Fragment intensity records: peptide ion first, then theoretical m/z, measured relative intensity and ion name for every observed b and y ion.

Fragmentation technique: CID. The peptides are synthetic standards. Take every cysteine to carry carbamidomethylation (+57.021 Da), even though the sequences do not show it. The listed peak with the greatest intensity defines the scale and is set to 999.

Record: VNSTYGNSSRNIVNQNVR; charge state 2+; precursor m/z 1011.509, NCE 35
<peaks>
[301.151,6] b3
[388.230,156] y3
[402.198,65] b4
[516.289,242] y4
[533.749,39] b10^2+
[556.818,36] y9^2+
[565.262,51] b5
[590.771,7] b11^2+
[600.334,123] y10^2+
[622.283,50] b6
[630.332,758] y5
[643.850,205] y11^2+
[647.313,71] b12^2+
[696.847,47] b13^2+
[700.871,71] y12^2+
[729.382,999] y13^2+
[729.400,999] y6
[736.326,76] b7
[823.358,80] b8
[842.484,487] y7
[861.438,197] y15^2+
[874.919,124] b16^2+
[904.954,425] y16^2+
[924.453,129] b17^2+
[956.527,916] y8
[961.975,130] y17^2+
[1066.491,347] b10
[1112.628,83] y9
[1180.534,224] b11
[1199.660,34] y10
[1286.692,56] y11
[1293.618,276] b12
[1392.687,753] b13
[1400.735,8] y12
[1457.757,9] y13
[1506.729,298] b14
[1620.820,12] y14
[1634.788,201] b15
[1721.868,34] y15
[1748.831,176] b16
[1847.899,485] b17
</peaks>

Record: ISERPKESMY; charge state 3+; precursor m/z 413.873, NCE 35
<peaks>
[182.081,264] y1
[201.123,46] b2
[243.637,3] b4^2+
[292.164,1] b5^2+
[313.122,4] y2
[330.166,4] b3
[356.211,2] b6^2+
[400.154,3] y3
[420.732,7] b7^2+
[455.726,21] y7^2+
[464.248,24] b8^2+
[486.267,48] b4
[520.247,257] y8^2+
[529.196,6] y4
[529.769,806] b9^2+
[563.763,999] y9^2+
[583.320,2] b5
[657.291,1] y5
[711.415,4] b6
[754.344,5] y6
[840.457,8] b7
[927.489,5] b8
</peaks>

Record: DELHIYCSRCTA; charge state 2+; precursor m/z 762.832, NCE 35
<peaks>
[245.077,15] b2
[351.133,14] y3
[358.161,6] b3
[377.652,1] y6^2+
[386.187,1] b6^2+
[459.184,4] y7^2+
[466.203,1] b7^2+
[495.220,326] b4
[507.234,40] y4
[515.726,2] y8^2+
[584.255,402] y9^2+
[587.769,33] b9^2+
[594.266,85] y5
[608.304,331] b5
[640.797,237] y10^2+
[667.784,72] b10^2+
[705.319,150] y11^2+
[718.308,173] b11^2+
[754.297,224] y6
[771.367,40] b6
[917.360,999] y7
[931.398,41] b7
[1018.430,16] b8
[1030.444,508] y8
[1167.503,86] y9
[1174.531,39] b9
[1280.587,9] y10
[1334.562,2] b10
[1435.609,1] b11
</peaks>

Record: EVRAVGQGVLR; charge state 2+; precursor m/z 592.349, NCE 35
<peaks>
[175.119,23] y1
[229.118,5] b2
[278.166,1] b5^2+
[288.203,9] y2
[315.190,1] y6^2+
[385.219,38] b3
[387.271,7] y3
[399.217,4] b8^2+
[400.243,3] y8^2+
[444.293,20] y4
[448.751,7] b9^2+
[456.257,8] b4
[478.293,19] y9^2+
[505.293,1] b10^2+
[527.828,999] y10^2+
[555.325,25] b5
[572.352,16] y5
[612.346,18] b6
[629.373,105] y6
[728.441,49] y7
[740.405,13] b7
[797.426,23] b8
[799.478,97] y8
[896.495,45] b9
[955.580,1] y9
[1009.579,56] b10
[1054.648,1] y10
</peaks>

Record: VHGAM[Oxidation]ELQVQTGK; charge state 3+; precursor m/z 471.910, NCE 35
<peaks>
[147.113,7] y1
[183.100,2] b4^2+
[204.134,19] y2
[217.124,4] y4^2+
[237.135,12] b2
[256.618,10] b5^2+
[266.658,45] y5^2+
[294.156,1] b3
[305.182,108] y3
[321.139,57] b6^2+
[330.687,73] y6^2+
[365.193,17] b4
[377.681,999] b7^2+
[387.229,54] y7^2+
[433.241,256] y4
[441.711,578] b8^2+
[451.751,20] y8^2+
[491.245,241] b9^2+
[512.229,16] b5
[525.268,1] y9^2+
[532.309,470] y5
[555.274,118] b10^2+
[560.787,1] y10^2+
[589.298,29] y11^2+
[605.798,84] b11^2+
[634.309,26] b12^2+
[641.271,226] b6
[657.827,1] y12^2+
[660.367,879] y6
[754.355,64] b7
[773.452,14] y7
[882.414,45] b8
[902.494,5] y8
[981.482,3] b9
</peaks>

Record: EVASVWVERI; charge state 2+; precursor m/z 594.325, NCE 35
<peaks>
[229.118,46] b2
[288.203,79] y2
[300.155,33] b3
[387.187,40] b4
[401.235,17] y6^2+
[417.246,244] y3
[444.751,25] y7^2+
[480.269,57] y8^2+
[486.256,119] b5
[516.314,363] y4
[528.777,483] b9^2+
[529.803,29] y9^2+
[672.335,41] b6
[702.393,999] y5
[771.404,32] b7
[801.462,162] y6
[888.494,121] y7
[900.446,20] b8
[959.531,177] y8
[1056.547,14] b9
[1058.599,4] y9
</peaks>

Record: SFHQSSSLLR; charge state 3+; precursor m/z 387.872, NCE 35
<peaks>
[175.119,93] y1
[201.147,145] y3^2+
[235.108,63] b2
[244.663,173] y4^2+
[250.616,23] b4^2+
[288.179,695] y5^2+
[288.203,695] y2
[294.132,124] b5^2+
[337.648,334] b6^2+
[372.167,203] b3
[381.164,95] b7^2+
[395.725,6] y7^2+
[401.287,498] y3
[437.706,162] b8^2+
[464.254,332] y8^2+
[488.319,999] y4
[494.248,7] b9^2+
[500.225,39] b4
[537.788,84] y9^2+
[575.351,132] y5
[587.257,64] b5
[662.383,18] y6
[674.289,95] b6
[761.321,44] b7
[790.442,1] y7
[874.405,10] b8
</peaks>

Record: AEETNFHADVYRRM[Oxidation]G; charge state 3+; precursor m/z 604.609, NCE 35
<peaks>
[190.092,1] y3^2+
[201.087,61] b2
[223.075,1] y2
[268.142,1] y4^2+
[330.130,23] b3
[349.674,2] y5^2+
[379.176,2] y3
[399.208,122] y6^2+
[415.177,2] b7^2+
[431.177,11] b4
[456.721,15] y7^2+
[492.240,47] y8^2+
[508.209,2] b9^2+
[535.277,9] y4
[545.220,17] b5
[557.744,20] b10^2+
[560.769,152] y9^2+
[634.304,136] y10^2+
[691.325,196] y11^2+
[692.289,45] b6
[698.340,1] y5
[717.326,3] b12^2+
[741.849,441] y12^2+
[795.376,4] b13^2+
[797.409,217] y6
[806.370,999] y13^2+
[829.348,16] b7
[868.894,1] b14^2+
[870.892,48] y14^2+
[900.385,4] b8
[912.436,1] y7
[983.473,1] y8
[1015.412,42] b9
[1114.480,1] b10
</peaks>

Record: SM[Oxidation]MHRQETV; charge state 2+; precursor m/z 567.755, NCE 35
<peaks>
[219.134,16] y2
[235.075,10] b2
[252.091,9] b4^2+
[330.141,18] b5^2+
[348.177,15] y3
[366.115,31] b3
[385.201,14] y6^2+
[394.171,3] b6^2+
[458.692,202] b7^2+
[503.174,16] b4
[509.216,999] b8^2+
[524.239,46] y8^2+
[632.336,37] y5
[659.275,5] b5
[769.395,41] y6
[787.334,12] b6
[900.436,8] y7
[916.376,49] b7
[1017.424,12] b8
</peaks>

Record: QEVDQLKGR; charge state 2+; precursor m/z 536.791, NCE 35
<peaks>
[175.119,365] y1
[232.140,474] y2
[237.163,15] y4^2+
[258.108,357] b2
[301.193,418] y5^2+
[357.177,182] b3
[358.706,115] y6^2+
[360.235,363] y3
[408.240,999] y7^2+
[449.735,115] b8^2+
[472.204,551] b4
[473.319,410] y4
[600.262,79] b5
[601.378,821] y5
[713.346,115] b6
[716.405,513] y6
[815.473,816] y7
[841.441,97] b7
[898.463,146] b8
[944.516,93] y8
</peaks>

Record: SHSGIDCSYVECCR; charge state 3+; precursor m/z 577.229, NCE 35
<peaks>
[168.078,1] y2^2+
[175.119,28] y1
[185.079,17] b4^2+
[225.098,15] b2
[248.094,37] y3^2+
[299.135,14] b6^2+
[312.615,81] y4^2+
[335.150,91] y2
[362.149,320] y5^2+
[379.150,28] b7^2+
[422.666,109] b8^2+
[443.681,201] y6^2+
[482.236,58] b5
[487.197,49] y7^2+
[495.180,786] y3
[504.198,716] b9^2+
[553.732,999] b10^2+
[567.212,41] y8^2+
[597.263,42] b6
[618.253,324] b11^2+
[624.223,956] y4
[698.269,116] b12^2+
[709.779,29] y11^2+
[723.291,835] y5
[753.294,18] y12^2+
[757.293,43] b7
[778.284,78] b13^2+
[844.325,126] b8
[886.355,86] y6
[973.387,36] y7
[1007.389,216] b9
[1106.457,79] b10
[1133.417,1] y8
[1235.500,8] b11
</peaks>